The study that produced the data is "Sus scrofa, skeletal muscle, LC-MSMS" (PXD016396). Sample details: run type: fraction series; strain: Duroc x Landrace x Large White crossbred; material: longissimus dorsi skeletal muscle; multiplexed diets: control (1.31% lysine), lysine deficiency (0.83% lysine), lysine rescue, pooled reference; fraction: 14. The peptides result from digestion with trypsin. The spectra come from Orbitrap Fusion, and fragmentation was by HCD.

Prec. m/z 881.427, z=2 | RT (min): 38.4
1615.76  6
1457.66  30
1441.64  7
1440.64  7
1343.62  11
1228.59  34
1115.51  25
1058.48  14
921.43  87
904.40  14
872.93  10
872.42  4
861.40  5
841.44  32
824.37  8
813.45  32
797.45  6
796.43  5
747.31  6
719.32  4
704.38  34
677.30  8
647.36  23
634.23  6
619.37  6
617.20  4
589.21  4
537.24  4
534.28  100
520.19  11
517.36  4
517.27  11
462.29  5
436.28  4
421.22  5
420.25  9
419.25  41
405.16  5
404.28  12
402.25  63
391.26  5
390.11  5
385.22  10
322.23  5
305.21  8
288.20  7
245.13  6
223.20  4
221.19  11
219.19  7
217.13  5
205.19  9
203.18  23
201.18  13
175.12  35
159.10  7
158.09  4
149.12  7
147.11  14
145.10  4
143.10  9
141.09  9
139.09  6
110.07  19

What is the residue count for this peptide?
A total of 12 residues.

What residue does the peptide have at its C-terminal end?
R (arginine).

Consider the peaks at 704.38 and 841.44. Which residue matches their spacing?
A difference of 137.06 is observed; it matches histidine (H), residue mass 137.06.

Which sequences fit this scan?
- (+304.21)-NDLGHPFC(+57.02)DNLR (confidence 99%)

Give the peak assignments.
110.07 (imm. H); 158.09 (y1-NH3); 175.12 (y1); 217.13 (int PF-CO); 245.13 (int PF); 288.20 (y2); 385.22 (y3-NH3); 390.11 (int C(+57.02)DN); 391.26 (a1); 402.25 (y3); 405.16 (int PFC(+57.02)); 419.25 (b1); 517.27 (y4); 520.19 (int PFC(+57.02)D); 534.28 (b2); 619.37 (a3); 634.23 (int PFC(+57.02)DN); 647.36 (b3); 677.30 (y5); 704.38 (b4); 747.31 (int PFC(+57.02)DNL); 813.45 (a5); 824.37 (y6); 841.44 (b5); 872.42 (prec-H2O++); 872.93 (prec-NH3++); 904.40 (y7-NH3); 921.43 (y7); 1058.48 (y8); 1115.51 (y9); 1228.59 (y10); 1343.62 (y11); 1457.66 (b10-NH3)

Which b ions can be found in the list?
b1, b2, b3, b4 and b5.

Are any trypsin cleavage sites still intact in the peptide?
None present.